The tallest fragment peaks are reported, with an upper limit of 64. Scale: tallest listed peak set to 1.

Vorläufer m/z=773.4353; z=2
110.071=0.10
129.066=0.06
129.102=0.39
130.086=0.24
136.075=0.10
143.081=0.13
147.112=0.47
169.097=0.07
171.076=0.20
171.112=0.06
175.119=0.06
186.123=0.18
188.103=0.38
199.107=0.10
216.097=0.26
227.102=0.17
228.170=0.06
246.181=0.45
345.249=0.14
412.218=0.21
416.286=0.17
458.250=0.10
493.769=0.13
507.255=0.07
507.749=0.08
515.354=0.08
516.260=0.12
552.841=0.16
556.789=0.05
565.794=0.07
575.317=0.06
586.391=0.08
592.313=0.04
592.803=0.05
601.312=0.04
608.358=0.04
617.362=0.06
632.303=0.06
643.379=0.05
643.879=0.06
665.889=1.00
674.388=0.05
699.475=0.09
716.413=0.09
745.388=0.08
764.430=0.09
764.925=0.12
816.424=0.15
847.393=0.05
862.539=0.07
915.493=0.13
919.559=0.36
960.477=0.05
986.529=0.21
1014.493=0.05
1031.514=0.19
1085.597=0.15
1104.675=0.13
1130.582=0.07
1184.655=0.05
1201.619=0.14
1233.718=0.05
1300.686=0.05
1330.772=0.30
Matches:
#1 NTPEK[Carbamidomethyl]GYLAVAVVK (confidence 90%)
PTMs: carbamidomethylation on K5; Bonds covered: 13 of 13; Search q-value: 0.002; Protein's organism: Bos taurus; Observed mass: 1544.856 Da
Fragment assignments: 147.112 is y1 | 246.181 is y2 | 345.249 is y3 | 416.286 is y4 | 515.354 is y5 | 586.391 is y6 | 699.475 is y7 | 862.539 is y8 | 919.559 is y9 | 1104.675 is y10 | 552.841 is y10++ | 1233.718 is y11 | 617.362 is y11++ | 1330.772 is y12 | 665.889 is y12++ | 716.413 is y13++ | 216.097 is b2 | 847.393 is b7 | 960.477 is b8 | 1031.514 is b9 | 516.260 is b9++ | 1130.582 is b10 | 565.794 is b10++ | 1201.619 is b11 | 601.312 is b11++ | 1300.686 is b12 | 129.102 is y1-H2O | 130.086 is y1-NH3 | 228.170 is y2-H2O | 608.358 is y11-H2O++ | 1014.493 is b9-NH3 | 507.255 is b9-H2O++ | 507.749 is b9-NH3++ | 556.789 is b10-H2O++ | 592.313 is b11-H2O++ | 592.803 is b11-NH3++ | 188.103 is a2 | 764.430 is p-H2O++ | 764.925 is p-NH3++ | 171.112 is int. AV | 199.107 is int. TP | 227.102 is int. PE | 412.218 is int. PEK[Carbamidomethyl] | 632.303 is int. PEK[Carbamidomethyl]GY | 745.388 is int. PEK[Carbamidomethyl]GYL | 136.075 is immonium Y

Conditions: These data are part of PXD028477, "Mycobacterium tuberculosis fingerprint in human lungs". Organisms in this study: Homo sapiens and Mycobacterium tuberculosis H37Rv. Recorded for this sample: material: exhaled breath condensate; extract: total protein, trypsin digest. enzyme=trypsin. Spectra from Q Exactive HF-X.